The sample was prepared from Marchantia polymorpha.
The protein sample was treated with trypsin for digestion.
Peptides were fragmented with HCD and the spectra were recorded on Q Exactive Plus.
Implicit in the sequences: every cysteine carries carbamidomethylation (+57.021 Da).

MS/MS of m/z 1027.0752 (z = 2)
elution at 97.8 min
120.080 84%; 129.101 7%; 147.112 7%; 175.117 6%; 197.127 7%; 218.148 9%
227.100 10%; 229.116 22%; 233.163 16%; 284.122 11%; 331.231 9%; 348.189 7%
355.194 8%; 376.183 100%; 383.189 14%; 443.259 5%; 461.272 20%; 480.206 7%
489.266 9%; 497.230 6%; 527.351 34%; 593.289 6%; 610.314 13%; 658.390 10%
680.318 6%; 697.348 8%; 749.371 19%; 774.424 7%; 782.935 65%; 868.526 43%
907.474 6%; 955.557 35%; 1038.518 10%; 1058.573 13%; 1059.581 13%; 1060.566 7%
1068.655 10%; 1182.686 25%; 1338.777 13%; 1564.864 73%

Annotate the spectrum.
y1 147.112; y2 218.148; y3 331.231; y5 527.351; y6 658.390; y8 868.526; y9 955.557; y11 1182.686; y13 1338.777; y15 1564.864; y15²⁺ 782.935; b2 229.116; b3 376.183; b4 489.266; y1-H2O 129.101; y15-NH3²⁺ 774.424; b6-H2O 697.348; a3 348.189; a4 461.272; int. PV 197.127; int. PE 227.100; int. PEG 284.122; int. PEGV 383.189; int. PEGVN 497.230; int. PEGVNL 610.314; immonium F 120.080

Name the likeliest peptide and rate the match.
LDFIPEGVNLSPIMPVLAK
Confidence in the match: very high, 99%
Alternatives: n/a